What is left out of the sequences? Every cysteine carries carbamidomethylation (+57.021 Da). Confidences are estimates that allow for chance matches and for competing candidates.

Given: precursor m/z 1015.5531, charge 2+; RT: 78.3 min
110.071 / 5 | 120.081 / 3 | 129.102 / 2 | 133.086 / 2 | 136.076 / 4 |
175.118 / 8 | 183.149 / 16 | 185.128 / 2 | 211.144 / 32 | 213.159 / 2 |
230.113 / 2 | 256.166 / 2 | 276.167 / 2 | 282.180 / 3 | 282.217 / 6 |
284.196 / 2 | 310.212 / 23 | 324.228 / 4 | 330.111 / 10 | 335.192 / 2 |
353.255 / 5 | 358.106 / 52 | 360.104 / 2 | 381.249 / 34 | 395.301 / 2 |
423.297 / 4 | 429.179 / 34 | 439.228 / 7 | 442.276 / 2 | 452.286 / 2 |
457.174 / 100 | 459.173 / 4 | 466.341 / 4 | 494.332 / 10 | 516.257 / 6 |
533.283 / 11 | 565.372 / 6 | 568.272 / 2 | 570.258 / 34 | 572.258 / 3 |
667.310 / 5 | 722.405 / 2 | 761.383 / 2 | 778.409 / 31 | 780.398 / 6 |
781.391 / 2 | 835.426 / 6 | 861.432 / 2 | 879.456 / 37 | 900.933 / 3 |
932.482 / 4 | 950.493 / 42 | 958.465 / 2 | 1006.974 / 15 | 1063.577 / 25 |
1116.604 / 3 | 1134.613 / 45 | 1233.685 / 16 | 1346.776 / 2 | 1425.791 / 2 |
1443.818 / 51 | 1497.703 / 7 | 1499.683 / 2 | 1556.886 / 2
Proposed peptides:
1. CDVVLPLVAIATPIEYTR | 0.99
Molecular formula: C92H152N22O27S; Theoretical neutral mass: 2029.0918 Da; Backbone bonds with an ion: 12 of 17; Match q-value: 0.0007; Observed mass: 2029.092 Da; Order taken from the database: C1-L5, P13-I14
Fragment annotation: y1 = 175.118, y2 = 276.167, y3 = 439.228, y4 = 568.272, y6 = 778.409, y7 = 879.456, y8 = 950.493, y9 = 1063.577, y10 = 1134.613, y11 = 1233.685, y12 = 1346.776, y13 = 1443.818, y6-NH3 = 761.383, y8-H2O = 932.482, y10-H2O = 1116.604, int(AIA) = 256.166, int(LVA) = 284.196, int(VLP) = 310.212, int(LPL) = 324.228, int(PLVA) = 381.249, int(VLPL) = 423.297, int(PLVAI) = 494.332, int(PLVAIA) = 565.372, imm(Y) = 136.076

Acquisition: The protease here was trypsin. The instrument in this experiment was Q Exactive HF; ions were fragmented by HCD.